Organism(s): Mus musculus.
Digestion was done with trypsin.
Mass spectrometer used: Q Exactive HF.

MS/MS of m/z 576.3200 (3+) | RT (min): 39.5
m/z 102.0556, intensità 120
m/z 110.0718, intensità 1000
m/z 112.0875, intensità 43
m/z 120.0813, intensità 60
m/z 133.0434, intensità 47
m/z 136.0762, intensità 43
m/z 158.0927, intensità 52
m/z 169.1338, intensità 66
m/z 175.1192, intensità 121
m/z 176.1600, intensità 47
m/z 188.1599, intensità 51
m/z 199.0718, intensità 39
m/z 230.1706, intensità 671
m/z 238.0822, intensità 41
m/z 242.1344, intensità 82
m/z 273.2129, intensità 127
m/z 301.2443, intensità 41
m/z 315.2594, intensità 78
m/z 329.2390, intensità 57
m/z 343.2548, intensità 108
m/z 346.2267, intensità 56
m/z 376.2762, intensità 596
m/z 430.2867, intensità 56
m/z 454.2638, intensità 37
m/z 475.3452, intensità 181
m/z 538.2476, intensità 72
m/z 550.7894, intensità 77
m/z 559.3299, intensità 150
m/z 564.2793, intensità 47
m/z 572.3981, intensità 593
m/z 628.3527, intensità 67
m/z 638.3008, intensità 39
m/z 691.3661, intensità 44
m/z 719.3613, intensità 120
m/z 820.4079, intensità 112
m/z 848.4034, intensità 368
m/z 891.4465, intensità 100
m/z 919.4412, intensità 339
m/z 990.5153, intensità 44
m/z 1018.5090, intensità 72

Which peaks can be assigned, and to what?
102.06 (imm E); 110.07 (imm H); 133.04 (imm C(cam)); 230.17 (cleaved tag); 315.26 (a1); 343.25 (b1); 376.28 (y1); 430.29 (b2); 475.35 (y2); 559.33 (b3); 572.40 (y3); 691.37 (a4); 719.36 (b4); 820.41 (a5); 848.40 (b5); 891.45 (a6); 919.44 (b6); 990.52 (a7); 1018.51 (b7)

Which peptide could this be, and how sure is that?
[+229.1629]-ISEC[+57.0215]EAVHPVK[+229.1629] [very likely]

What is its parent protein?
Malonyl-CoA decarboxylase, mitochondrial (Mlycd, Q99J39), residues 211 to 221.

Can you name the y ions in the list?
y1, y2 and y3.

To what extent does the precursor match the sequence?
Expected m/z 576.3236; deviation -6.2 ppm.